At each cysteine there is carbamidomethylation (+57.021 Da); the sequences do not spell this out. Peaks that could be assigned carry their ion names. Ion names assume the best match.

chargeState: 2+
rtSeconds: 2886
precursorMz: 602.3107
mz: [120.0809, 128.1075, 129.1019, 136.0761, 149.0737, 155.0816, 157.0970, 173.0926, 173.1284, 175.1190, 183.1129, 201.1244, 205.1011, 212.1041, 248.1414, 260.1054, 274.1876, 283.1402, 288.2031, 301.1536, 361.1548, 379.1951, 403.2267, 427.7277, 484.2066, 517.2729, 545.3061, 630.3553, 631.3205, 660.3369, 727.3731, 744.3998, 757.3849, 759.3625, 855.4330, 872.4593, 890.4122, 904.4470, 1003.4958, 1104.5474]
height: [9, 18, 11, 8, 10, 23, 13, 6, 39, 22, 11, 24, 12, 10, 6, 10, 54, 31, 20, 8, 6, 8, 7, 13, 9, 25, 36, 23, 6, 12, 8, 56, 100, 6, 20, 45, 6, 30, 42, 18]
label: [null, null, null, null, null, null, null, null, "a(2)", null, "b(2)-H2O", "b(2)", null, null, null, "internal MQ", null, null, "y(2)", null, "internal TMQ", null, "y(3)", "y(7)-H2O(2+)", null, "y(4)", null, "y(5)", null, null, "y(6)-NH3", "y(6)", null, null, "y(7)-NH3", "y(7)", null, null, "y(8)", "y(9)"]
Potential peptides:
* VTMQNLNDRL, 0.99
Elemental formula: C49H86N16O17S
Calculated mass: 1202.6078 Da
Mass error: -0.8 ppm
Share of listed intensity explained: 45%
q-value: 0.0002
Measured neutral mass: 1202.607 Da
Peptide ends: one end was not made by the enzyme

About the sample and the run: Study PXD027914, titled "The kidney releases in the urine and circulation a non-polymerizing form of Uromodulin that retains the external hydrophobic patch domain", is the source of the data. The origin of the sample is Homo sapiens. Experimental condition: material: urine; method: Orbitrap Exploris 480, FAIMS 3 compensation voltages, 180 min gradient. Digestion was done with trypsin. Frag. method: HCD.